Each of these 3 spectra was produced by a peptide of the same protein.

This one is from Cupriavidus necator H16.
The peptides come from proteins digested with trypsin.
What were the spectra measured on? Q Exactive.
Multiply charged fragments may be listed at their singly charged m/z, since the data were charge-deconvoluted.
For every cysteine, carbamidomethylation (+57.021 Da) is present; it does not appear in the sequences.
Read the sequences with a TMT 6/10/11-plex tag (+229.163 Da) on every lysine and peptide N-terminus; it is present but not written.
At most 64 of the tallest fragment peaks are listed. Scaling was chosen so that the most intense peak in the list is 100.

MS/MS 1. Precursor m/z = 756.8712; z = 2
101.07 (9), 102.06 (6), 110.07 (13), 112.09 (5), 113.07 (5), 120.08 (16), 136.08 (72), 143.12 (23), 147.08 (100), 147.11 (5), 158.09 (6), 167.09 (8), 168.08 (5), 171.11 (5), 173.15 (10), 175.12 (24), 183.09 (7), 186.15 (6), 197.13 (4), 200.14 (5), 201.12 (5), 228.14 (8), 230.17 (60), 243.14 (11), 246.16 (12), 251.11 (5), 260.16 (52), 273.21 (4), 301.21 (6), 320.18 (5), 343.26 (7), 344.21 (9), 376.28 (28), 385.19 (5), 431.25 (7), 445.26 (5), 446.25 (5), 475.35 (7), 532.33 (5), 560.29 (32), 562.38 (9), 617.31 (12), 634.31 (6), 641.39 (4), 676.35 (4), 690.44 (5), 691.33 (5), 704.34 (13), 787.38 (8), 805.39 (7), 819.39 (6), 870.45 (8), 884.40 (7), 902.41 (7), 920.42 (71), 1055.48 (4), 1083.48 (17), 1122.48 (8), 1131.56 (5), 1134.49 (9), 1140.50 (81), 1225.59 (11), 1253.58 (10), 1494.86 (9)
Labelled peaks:
101.07 imm Q
136.08 imm Y
143.12 int GI-CO
147.08 y1
171.11 int GI
230.17 cleaved tag
243.14 y2-NH3
260.16 y2
344.21 b1
445.26 b2
560.29 b3
617.31 b4
676.35 a5
691.33 y6-NH3
704.34 b5
787.38 b6-H2O
805.39 b6
902.41 b7-H2O
920.42 b7
1055.48 a8
1083.48 b8
1122.48 b9-H2O
1140.50 b9
1225.59 a10
1253.58 b10
Plausible peptides:
1. NTDGSTDYGILQ: firm

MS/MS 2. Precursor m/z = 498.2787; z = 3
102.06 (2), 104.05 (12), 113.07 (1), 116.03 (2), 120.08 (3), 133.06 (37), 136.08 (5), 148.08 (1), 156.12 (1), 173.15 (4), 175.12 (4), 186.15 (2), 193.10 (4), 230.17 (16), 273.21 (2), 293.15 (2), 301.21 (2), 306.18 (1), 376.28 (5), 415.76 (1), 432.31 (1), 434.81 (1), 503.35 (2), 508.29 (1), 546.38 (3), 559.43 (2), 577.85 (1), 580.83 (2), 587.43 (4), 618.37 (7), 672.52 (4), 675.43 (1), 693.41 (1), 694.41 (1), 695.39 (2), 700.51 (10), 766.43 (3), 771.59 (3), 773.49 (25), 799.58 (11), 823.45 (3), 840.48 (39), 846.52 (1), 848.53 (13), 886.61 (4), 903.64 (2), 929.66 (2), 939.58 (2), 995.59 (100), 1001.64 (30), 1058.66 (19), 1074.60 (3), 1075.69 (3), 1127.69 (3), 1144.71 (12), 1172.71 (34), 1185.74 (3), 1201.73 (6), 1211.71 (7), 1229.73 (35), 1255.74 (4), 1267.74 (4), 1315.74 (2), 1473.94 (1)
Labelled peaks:
104.05 imm M
116.03 y1-NH3
133.06 y1
230.17 cleaved tag
434.81 b4-H2O(2+)
559.43 a1
577.85 b7-H2O(2+)
587.43 b1
672.52 a2
700.51 b2
771.59 a3
799.58 b3
886.61 b4
1001.64 b5
1058.66 b6
1144.71 a7
1172.71 b7
1201.73 a8
1211.71 b8-H2O
1229.73 b8
Plausible peptides:
1. KIVSDGNGMN: firm

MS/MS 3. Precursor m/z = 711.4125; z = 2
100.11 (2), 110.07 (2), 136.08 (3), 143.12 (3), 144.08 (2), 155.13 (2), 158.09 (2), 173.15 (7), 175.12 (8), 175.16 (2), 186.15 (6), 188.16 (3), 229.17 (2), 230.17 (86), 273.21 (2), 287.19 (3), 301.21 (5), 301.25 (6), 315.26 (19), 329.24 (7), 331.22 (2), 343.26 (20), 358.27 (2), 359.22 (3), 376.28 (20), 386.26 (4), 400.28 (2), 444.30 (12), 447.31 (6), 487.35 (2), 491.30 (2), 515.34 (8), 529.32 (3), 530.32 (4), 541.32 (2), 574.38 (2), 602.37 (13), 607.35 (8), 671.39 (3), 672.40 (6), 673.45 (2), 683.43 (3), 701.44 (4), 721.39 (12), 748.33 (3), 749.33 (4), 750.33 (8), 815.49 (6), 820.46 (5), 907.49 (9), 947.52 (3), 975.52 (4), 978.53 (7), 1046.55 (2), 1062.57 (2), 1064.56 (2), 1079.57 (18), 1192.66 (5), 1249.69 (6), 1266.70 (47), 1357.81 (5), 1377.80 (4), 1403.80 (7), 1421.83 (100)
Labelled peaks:
230.17 cleaved tag
315.26 a1
343.26 b1
358.27 y1-H2O
376.28 y1
444.30 b2
447.31 y2
487.35 a3
515.34 b3
574.38 a4
602.37 b4
607.35 y3
673.45 a5
683.43 b5-H2O
701.44 b5
721.39 y4
815.49 b6
820.46 y5
907.49 y6
947.52 a7
975.52 b7
978.53 y7
1046.55 b8
1079.57 y8
1421.83 precursor
Plausible peptides:
1. ITASVNCAK: firm

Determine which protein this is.
Lysozyme C (LYZ, P00698, Gallus gallus).

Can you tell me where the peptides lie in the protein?
NTDGSTDYGILQ (64-75), ITASVNCAK (106-114), KIVSDGNGMN (115-124).

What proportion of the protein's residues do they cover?
The peptides include 31 of the 147 residues of the protein (21%).